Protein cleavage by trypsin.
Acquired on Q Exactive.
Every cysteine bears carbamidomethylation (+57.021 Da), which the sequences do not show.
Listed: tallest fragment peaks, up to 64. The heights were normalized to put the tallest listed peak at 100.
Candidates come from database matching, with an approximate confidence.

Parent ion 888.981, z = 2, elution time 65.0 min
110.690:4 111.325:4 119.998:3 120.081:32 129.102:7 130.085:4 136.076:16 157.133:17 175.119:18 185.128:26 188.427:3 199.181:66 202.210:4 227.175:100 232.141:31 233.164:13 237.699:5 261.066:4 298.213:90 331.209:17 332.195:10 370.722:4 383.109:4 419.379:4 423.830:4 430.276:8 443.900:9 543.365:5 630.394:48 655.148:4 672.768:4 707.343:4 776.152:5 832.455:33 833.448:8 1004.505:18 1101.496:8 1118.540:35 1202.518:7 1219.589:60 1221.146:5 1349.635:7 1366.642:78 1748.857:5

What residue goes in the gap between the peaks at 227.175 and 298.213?
Between the peaks lies a gap of 71.038, matching alanine (A), for which the residue mass is 71.037.

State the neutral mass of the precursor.
1775.947 Da, obtained as 2 × (m/z − 1.00728).

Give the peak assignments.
{"227.18": "b2", "298.21": "b3", "1366.64": "y13", "199.18": "a2", "1219.59": "y12", "630.39": "y6", "1118.54": "y11", "832.46": "y8", "120.08": "imm. F", "232.14": "y2", "185.13": "internal IA", "1004.51": "y10", "175.12": "y1", "157.13": "internal IA-CO", "331.21": "y3", "332.20": "internal ALF", "430.28": "y4", "1349.64": "y13-NH3", "543.37": "y5"}

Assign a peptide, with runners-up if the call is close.
IIALFTNGDSDSIVVGR [0.99]

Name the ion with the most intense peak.
The signal at m/z 227.175 is annotated b2: the first 2 residues (II), charge 1+.

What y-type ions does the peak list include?
y1, y2, y3, y4, y5, y6, y8, y10, y11, y12 and y13.

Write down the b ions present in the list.
b2 and b3.

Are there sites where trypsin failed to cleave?
The peptide contains none.